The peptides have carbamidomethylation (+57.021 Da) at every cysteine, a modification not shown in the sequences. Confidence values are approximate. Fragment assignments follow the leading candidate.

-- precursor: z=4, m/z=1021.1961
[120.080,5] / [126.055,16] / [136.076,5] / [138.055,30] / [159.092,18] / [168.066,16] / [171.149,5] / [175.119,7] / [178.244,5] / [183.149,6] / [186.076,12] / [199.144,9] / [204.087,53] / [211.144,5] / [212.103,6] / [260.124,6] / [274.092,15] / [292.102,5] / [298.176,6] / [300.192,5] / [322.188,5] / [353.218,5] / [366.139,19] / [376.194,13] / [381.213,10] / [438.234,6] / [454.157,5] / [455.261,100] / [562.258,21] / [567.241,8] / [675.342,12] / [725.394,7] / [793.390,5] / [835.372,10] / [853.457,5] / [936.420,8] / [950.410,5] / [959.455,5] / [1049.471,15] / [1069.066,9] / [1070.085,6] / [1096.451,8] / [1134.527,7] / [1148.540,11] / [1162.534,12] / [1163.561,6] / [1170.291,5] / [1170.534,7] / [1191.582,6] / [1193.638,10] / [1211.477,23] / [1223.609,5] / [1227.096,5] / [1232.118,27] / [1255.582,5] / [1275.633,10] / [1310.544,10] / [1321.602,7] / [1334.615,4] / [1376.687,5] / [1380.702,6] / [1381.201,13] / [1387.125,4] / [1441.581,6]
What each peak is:
y1	175.119
y4	376.194
y6	562.258
y7	675.342
y8	835.372
y9	936.420
y10	1096.451
y11	1211.477
y12	1310.544
y13	1441.581
b10	1049.471
b11	1148.540
b21++	1162.534
b22++	1255.582
F immonium	120.080
Y immonium	136.076
W immonium	159.092
Peptide: FDHAAGTSYVVGETWEKPYQGWMMVDCTCLGEGSGR (prob. 0.90)
Formula: C177H257N47O57S4 | Theoretical neutral mass: 4080.7539 Da | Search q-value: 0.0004 | Protein's organism: Homo sapiens | Measured neutral mass: 4080.755 Da | Stretches of unproven order: F1-V10, G12-G21, G31-E32, G33-G35

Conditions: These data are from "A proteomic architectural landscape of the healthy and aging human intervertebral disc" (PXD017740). The material is from Homo sapiens. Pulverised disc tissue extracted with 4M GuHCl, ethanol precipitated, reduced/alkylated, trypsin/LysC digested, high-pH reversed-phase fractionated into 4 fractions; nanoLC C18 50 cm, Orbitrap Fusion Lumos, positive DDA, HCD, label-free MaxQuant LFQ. Protease for the digest: trypsin. MS instrument: Orbitrap Fusion Lumos | fragmentation: HCD.